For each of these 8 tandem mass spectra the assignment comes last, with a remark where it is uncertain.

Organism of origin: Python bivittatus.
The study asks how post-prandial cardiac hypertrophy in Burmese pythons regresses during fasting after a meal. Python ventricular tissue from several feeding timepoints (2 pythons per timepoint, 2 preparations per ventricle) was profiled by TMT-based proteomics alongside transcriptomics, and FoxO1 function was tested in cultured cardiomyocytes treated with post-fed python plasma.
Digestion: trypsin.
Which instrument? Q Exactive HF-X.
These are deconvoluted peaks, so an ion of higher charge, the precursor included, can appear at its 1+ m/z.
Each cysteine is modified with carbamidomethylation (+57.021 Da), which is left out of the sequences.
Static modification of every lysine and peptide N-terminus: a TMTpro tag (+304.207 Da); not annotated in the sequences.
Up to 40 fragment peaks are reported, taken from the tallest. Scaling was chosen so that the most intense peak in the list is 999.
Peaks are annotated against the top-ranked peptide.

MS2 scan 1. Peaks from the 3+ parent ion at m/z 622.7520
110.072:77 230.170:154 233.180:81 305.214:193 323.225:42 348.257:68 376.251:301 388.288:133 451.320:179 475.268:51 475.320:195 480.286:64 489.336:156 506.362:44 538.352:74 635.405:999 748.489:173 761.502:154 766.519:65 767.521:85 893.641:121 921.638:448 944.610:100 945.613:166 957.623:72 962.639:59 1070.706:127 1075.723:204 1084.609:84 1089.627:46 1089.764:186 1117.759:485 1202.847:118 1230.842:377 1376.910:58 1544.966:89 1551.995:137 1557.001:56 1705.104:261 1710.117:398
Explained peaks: [(451.320, "y1 +K"), (538.352, "y2 +S"), (635.405, "y3 +P"), (748.489, "y4 +I"), (944.610, "y6 +PV"), (1376.910, "y7 +K"), (376.251, "b1 +A"), (489.336, "b2 +L"), (921.638, "b3 +K"), (1117.759, "b5 +PV"), (1230.842, "b6 +I"), (348.257, "a1"), (893.641, "a3"), (1089.764, "a5"), (1202.847, "a6"), (305.214, "intact tag"), (945.613, "y6 iso1")]
Peptide: ALKPVIPSK with an M+1 precursor
Certainty: 99%
Modified residues: only the fixed ones; Chemical formula: C69[13C]21H156N14[15N]6O20; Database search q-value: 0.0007

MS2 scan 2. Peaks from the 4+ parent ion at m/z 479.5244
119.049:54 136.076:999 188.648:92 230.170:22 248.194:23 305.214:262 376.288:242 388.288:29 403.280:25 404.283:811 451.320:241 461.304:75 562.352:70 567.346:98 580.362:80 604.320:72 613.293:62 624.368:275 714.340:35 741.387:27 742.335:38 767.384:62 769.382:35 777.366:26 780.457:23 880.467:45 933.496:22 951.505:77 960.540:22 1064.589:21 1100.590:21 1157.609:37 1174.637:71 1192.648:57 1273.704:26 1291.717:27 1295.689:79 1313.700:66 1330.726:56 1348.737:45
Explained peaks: [(451.320, "y1 +K"), (604.320, "y2 +E[+23.9581]"), (767.384, "y3 +Y"), (880.467, "y4 +L"), (951.505, "y5 +A"), (1064.589, "y6 +L"), (1192.648, "y8 +GA"), (1291.717, "y9 +V"), (1348.737, "y10 +G"), (404.283, "b1 +V"), (567.346, "b2 +Y"), (624.368, "b3 +G"), (780.457, "b5 +VG"), (933.496, "y5-H2O"), (1174.637, "y8-H2O"), (1273.704, "y9-H2O"), (1330.726, "y10-H2O"), (376.288, "a1"), (136.076, "imm(Y)"), (305.214, "intact tag")]
Peptide: VYGVGALALYEK with an aluminium ion in place of three protons (+23.958 Da); the site is not settled
Certainty: 90%

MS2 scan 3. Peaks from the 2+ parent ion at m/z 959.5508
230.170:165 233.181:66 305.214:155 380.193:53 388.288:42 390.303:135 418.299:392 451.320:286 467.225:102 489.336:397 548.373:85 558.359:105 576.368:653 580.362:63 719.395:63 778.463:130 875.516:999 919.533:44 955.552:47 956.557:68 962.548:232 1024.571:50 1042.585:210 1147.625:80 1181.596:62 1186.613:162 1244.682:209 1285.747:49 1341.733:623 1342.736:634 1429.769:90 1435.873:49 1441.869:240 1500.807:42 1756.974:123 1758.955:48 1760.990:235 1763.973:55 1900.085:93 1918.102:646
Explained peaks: [(451.320, "y1 +K"), (580.362, "y2 +E"), (778.463, "y4 +PT"), (875.516, "y5 +P"), (962.548, "y6 +S"), (1147.625, "y8 +GQ"), (1244.682, "y9 +P"), (1341.733, "y10 +P"), (418.299, "b1 +L"), (489.336, "b2 +A"), (576.368, "b3 +S"), (955.552, "b7"), (1042.585, "b8 +S"), (558.359, "b3-H2O"), (1024.571, "b8-H2O"), (390.303, "a1"), (548.373, "a3"), (380.193, "internal-PPGQ"), (467.225, "internal-PPGQS"), (305.214, "intact tag"), (956.557, "b7 iso1"), (1342.736, "y10 iso1")]
Peptide: LASPPGQSPPTEK with an M+1 precursor
Certainty: 99%
Modified residues: only the fixed ones; Chemical formula: C73[13C]14H143N17[15N]4O26; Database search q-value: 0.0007

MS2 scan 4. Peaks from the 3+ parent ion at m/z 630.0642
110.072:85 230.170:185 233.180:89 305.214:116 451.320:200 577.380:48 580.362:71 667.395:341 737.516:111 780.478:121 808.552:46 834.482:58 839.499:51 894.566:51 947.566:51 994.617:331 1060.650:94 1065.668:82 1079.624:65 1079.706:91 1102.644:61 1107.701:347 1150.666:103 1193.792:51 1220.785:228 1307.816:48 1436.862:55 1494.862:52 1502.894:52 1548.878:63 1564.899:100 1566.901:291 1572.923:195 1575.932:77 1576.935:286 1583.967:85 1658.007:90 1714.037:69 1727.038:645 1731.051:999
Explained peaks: [(451.320, "y1 +K"), (580.362, "y2 +E"), (667.395, "y3 +S"), (780.478, "y4 +L"), (1079.624, "y7 +GEI"), (1150.666, "y8 +A"), (737.516, "b1 +K"), (808.552, "b2 +A"), (994.617, "b4 +GE"), (1107.701, "b5 +I"), (1220.785, "b6 +L"), (1307.816, "b7 +S"), (1436.862, "b8 +E"), (1079.706, "a5"), (305.214, "intact tag")]
Peptide: KAGEILSEK with an M+1 precursor
Certainty: 50%
Not ruled out: KAGELISEK with an M+1 precursor 50%
These differ only by I and L, which have the same mass.

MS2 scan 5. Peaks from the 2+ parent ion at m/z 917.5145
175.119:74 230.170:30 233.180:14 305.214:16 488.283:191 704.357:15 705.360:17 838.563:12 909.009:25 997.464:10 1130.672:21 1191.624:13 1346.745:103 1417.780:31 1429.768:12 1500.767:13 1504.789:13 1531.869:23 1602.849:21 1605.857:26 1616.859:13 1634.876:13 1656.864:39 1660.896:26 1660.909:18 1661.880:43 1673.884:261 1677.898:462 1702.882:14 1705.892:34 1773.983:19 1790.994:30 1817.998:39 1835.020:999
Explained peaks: [(175.119, "y1 +R"), (488.283, "y4 +AIQ[+0.9840]"), (704.357, "y6 +TD"), (838.563, "b2 +TK"), (1130.672, "b4 +YE"), (1346.745, "b6 +TD"), (1417.780, "b7 +A"), (305.214, "intact tag")]
Peptide: TKYETDAIQ[+0.9840]R
Certainty: 90%
Modified residues: deamidation on Q9; Chemical formula: C68[13C]14H134N16[15N]4O26; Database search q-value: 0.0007

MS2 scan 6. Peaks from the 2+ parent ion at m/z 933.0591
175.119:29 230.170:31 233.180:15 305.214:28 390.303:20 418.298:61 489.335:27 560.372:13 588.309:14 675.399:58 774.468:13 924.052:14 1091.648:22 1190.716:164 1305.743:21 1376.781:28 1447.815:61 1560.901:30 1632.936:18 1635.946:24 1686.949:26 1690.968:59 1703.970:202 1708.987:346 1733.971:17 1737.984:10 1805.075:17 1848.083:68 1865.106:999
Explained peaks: none made
Peptide: unidentified

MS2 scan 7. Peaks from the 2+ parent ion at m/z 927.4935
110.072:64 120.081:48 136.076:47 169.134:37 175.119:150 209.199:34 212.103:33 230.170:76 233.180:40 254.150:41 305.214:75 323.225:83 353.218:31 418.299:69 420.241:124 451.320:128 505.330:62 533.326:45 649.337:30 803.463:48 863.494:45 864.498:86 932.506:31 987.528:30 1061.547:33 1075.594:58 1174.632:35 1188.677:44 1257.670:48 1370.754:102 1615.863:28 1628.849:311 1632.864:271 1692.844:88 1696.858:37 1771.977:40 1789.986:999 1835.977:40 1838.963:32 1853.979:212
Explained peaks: [(175.119, "y1 +R"), (803.463, "y7"), (932.506, "y8 +E"), (1061.547, "y9 +E"), (1174.632, "y10 +L"), (420.241, "b1 +D"), (533.326, "b2 +I"), (1257.670, "y11-CH4SO"), (1370.754, "y12-CH4SO"), (987.528, "b6-CH4SO"), (505.330, "a2"), (1853.979, "precursor"), (305.214, "intact tag")]
Peptide: DIM[+15.9949]LEELSLLSN[+0.9840]R
Certainty: 85%
Not ruled out: something unlisted 15%
Modified residues: oxidation on M3 and deamidation on N12; Chemical formula: C73[13C]7H137N17[15N]2O28S; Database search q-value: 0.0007

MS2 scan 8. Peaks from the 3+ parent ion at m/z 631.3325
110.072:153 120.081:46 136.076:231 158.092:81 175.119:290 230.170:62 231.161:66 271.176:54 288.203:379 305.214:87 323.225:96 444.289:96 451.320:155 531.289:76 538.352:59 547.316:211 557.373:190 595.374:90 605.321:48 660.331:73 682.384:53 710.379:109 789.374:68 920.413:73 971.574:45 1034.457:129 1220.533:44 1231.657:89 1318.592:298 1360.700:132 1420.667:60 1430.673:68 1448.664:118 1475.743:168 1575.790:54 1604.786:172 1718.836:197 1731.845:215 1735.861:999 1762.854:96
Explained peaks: [(175.119, "y1 +R"), (288.203, "y2 +L"), (531.289, "y4 +NE"), (660.331, "y5 +E"), (789.374, "y6 +E"), (920.413, "y7 +M"), (1034.457, "y8 +N"), (1220.533, "y9 +W"), (1430.673, "y11 +IP"), (231.161, "b1(2+) +R"), (971.574, "b5"), (1231.657, "b7 +ME"), (1360.700, "b8 +E"), (158.092, "y1-NH3"), (271.176, "y2-NH3"), (557.373, "b2-NH3"), (305.214, "intact tag")]
Peptide: RIPWNMEENELR with an M+1 precursor
Certainty: 99%
Modified residues: only the fixed ones; Chemical formula: C76[13C]7H132N22[15N]2O24S; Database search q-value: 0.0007